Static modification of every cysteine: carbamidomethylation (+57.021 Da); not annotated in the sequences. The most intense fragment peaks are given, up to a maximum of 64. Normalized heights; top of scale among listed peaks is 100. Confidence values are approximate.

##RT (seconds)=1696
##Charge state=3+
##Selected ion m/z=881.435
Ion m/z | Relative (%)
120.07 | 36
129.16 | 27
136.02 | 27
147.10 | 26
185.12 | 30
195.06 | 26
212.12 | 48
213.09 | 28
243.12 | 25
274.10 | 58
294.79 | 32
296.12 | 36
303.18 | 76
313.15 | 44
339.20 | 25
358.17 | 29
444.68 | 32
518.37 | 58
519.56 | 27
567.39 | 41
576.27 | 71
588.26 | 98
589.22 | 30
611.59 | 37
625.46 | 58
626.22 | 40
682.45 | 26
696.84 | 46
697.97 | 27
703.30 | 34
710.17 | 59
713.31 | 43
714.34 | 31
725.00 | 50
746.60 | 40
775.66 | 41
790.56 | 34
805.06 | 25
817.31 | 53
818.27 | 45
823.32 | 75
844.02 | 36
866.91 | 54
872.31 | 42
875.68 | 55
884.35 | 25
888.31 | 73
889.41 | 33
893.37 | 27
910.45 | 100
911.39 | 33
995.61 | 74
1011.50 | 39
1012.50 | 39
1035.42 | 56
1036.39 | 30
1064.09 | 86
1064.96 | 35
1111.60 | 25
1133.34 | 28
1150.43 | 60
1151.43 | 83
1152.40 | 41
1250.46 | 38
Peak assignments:
910.45 y17^2 or b8
588.26 y5
1064.09 y20^2
1151.43 b11
303.18 y2
823.32 b7
995.61 y19^2
888.31 y8
1150.43 y10
710.17 b6
274.10 b2
518.37 y9^2
1035.42 y9
875.68 prec-18^3
866.91 y16^2
817.31 y7
696.84 y12^2
1152.40 b11 isotope
746.60 y13^2 or b14^2
1250.46 b12
120.07 Imm-F
703.30 y6
790.56 y22^3
889.41 y8 isotope
444.68 y8^2
589.22 y5 isotope
1036.39 y9 isotope
1133.34 y10-17 or b11-18
893.37 b8-17
682.45 b13^2
147.10 y1
Call: LCLEHGISPSGVLEDFANDGLDRK
ID confidence: 0.99
Close rivals: none found
Intensity explained: 58%
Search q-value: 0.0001
Residues whose order the peaks leave open: L1-C2, L3-E4, P9-G11, G20-D22

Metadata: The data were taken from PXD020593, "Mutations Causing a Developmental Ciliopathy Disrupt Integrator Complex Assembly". Organisms in this study: Drosophila melanogaster and Homo sapiens. Sample conditions: strain: S2. Protein cleavage by trypsin. For these measurements the instrument was Orbitrap Fusion. Low-resolution MS/MS; allow 0.5 m/z on fragment masses.